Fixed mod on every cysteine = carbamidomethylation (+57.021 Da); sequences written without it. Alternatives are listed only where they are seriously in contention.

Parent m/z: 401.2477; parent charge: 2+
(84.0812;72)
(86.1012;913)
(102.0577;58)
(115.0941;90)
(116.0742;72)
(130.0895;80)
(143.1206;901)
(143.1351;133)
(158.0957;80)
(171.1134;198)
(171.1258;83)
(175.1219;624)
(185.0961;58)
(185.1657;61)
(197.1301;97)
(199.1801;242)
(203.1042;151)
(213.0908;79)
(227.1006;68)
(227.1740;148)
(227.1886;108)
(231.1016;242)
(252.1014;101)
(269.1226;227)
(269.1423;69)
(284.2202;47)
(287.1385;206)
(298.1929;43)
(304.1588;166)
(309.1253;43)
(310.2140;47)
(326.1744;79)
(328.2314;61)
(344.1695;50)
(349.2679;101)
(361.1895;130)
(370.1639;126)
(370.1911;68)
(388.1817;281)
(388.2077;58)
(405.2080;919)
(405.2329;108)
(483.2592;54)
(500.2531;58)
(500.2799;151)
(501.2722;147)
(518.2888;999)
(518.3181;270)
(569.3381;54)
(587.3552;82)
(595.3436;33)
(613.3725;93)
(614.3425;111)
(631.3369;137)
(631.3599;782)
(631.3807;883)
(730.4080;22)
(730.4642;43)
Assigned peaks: 143.1206 a2 | 171.1134 b2 | 175.1219 y1 | 199.1801 internal-IL-28 | 227.1740 internal-IL | 287.1385 y2-17 | 304.1588 y2 | 388.1817 y3-17 | 405.2080 y3 | 500.2799 y4-18 | 501.2722 y4-17 | 518.2888 y4 | 613.3725 y5-18 | 614.3425 y5-17 | 631.3807 y5
Proposed peptide: AVILTER 99%
Modified residues: none | Formula: C35H64N10O11 | Theoretical neutral mass: 800.4756 Da | Error: +6.5 ppm | Backbone bonds with an ion: 5 of 6 | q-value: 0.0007 | Source protein: Methionine aminopeptidase (map, P56102) | Position in protein: 247-253 | Order not fixed by the main ion series: A1-V2

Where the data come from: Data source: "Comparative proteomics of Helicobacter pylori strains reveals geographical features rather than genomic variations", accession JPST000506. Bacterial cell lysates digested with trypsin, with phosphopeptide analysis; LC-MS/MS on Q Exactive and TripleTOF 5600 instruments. The sample: organism: Helicobacter pylori. Protein digestion was performed with trypsin.